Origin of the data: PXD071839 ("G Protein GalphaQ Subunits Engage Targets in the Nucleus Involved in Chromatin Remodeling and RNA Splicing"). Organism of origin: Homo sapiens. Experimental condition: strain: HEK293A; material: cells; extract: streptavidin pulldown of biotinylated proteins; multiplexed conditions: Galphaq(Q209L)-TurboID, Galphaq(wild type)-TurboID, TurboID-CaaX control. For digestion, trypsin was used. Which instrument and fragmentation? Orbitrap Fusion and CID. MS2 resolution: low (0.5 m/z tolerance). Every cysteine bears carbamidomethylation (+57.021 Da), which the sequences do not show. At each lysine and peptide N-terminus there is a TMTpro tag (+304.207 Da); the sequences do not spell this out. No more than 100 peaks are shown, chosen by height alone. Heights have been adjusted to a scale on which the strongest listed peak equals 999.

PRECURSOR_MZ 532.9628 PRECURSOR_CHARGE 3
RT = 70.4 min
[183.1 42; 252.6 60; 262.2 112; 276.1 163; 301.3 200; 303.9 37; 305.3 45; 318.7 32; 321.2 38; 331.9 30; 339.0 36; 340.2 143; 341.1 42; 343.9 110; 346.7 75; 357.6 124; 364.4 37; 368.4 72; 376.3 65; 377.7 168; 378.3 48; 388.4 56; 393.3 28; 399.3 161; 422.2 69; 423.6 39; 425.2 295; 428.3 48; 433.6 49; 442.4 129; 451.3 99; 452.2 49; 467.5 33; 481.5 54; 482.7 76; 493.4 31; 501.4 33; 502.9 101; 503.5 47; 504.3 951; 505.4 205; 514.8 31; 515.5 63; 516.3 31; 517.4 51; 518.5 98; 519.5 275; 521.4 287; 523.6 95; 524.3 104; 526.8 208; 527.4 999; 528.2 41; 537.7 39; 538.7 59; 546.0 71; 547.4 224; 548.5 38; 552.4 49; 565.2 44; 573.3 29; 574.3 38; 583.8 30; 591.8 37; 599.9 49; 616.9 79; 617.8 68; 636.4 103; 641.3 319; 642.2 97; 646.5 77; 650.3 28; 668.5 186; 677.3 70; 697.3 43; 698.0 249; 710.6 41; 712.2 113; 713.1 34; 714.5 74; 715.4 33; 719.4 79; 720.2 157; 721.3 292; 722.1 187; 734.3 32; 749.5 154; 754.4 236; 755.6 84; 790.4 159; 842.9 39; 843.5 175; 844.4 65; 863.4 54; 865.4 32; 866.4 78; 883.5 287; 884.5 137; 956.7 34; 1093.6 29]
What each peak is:
m/z 262.2: y_2
m/z 399.3: y_3
m/z 641.3: y_5
m/z 321.2: y_5^2
m/z 754.4: y_6
m/z 377.7: y_6^2
m/z 883.5: y_7
m/z 442.4: y_7^2
m/z 1093.6: y_9
m/z 547.4: y_9^2
m/z 376.3: b_1
m/z 504.3: b_2
m/z 301.3: b_3^2
m/z 714.5: b_4
m/z 843.5: b_5
m/z 422.2: b_5^2
m/z 956.7: b_6
m/z 599.9: b_8^2
m/z 668.5: b_9^2
m/z 712.2: b_10^2
m/z 526.8: b_7-H2O^2
m/z 505.4: b_2 isotope
m/z 642.2: y_5 isotope
m/z 715.4: b_4 isotope
m/z 755.6: y_6 isotope
m/z 844.4: b_5 isotope
m/z 884.5: y_7 isotope
Peptide matches:
1. AQPLELNQHSR (0.99)
Modifications: only the fixed ones | Formula: C62[13C]7H114N20[15N]2O21 | Calculated monoisotopic mass: 1595.8704 Da | Precursor mass error: -2.4 ppm | Cleavages seen: 9 of 10 | Protein: Acetyl-CoA carboxylase 1 (ACACA, Q13085) | Precursor neutral mass: 1595.867 Da | Termini: one end was not made by the enzyme